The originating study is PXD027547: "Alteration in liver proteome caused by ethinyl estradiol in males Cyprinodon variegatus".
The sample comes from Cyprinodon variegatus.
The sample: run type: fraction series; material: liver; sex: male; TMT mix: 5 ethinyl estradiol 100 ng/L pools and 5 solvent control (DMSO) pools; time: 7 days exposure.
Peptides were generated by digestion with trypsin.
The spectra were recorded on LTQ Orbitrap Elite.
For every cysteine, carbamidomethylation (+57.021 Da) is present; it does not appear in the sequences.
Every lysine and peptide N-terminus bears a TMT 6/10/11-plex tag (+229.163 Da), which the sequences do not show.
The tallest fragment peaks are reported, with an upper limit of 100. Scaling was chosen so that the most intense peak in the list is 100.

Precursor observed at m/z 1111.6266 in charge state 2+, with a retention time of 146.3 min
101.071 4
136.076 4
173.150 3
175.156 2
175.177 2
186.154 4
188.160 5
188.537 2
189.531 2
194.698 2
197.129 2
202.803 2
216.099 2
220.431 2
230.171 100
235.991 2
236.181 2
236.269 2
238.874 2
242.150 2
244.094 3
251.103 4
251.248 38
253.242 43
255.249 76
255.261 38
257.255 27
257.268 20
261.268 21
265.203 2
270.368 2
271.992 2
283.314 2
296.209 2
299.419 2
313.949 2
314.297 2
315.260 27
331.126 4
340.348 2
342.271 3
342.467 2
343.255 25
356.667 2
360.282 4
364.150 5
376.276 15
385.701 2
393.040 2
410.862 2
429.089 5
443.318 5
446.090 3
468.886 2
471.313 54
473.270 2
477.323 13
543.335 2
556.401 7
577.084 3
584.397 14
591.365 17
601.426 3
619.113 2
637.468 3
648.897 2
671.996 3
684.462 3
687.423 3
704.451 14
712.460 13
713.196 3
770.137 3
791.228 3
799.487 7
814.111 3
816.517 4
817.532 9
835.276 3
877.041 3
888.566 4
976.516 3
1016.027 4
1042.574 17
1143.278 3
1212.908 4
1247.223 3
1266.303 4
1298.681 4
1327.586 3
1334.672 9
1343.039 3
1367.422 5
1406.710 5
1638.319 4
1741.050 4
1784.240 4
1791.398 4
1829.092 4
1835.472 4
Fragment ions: 376.276 y1, 477.323 y2, 591.365 y3, 704.451 y4, 817.532 y5, 888.566 y6, 343.255 b1, 471.313 b2, 584.397 b3, 712.460 b4, 799.487 b5, 1042.574 b7, 1334.672 b9, 687.423 y4-17, 315.260 a1, 443.318 a2, 556.401 a3, 684.462 a4, 331.126 int(SQD), 364.150 int(YEA), 101.071 Imm-Q, 136.076 Imm-Y, 230.171 whole tag
What it could be:
  IQLQSQDYEALLNTK | almost certain, 99%
Mods: only the fixed ones
Elemental formula: C93[13C]8H166N22[15N]2O31
Protein: Keratin 18a, tandem duplicate 1 (A0A3Q2DAG1)
Location: 362-376
Protein's organism: Cyprinodon variegatus
Measured neutral mass: 2221.239 Da
Order not fixed by the main ion series: Q6-D7, Y8-E9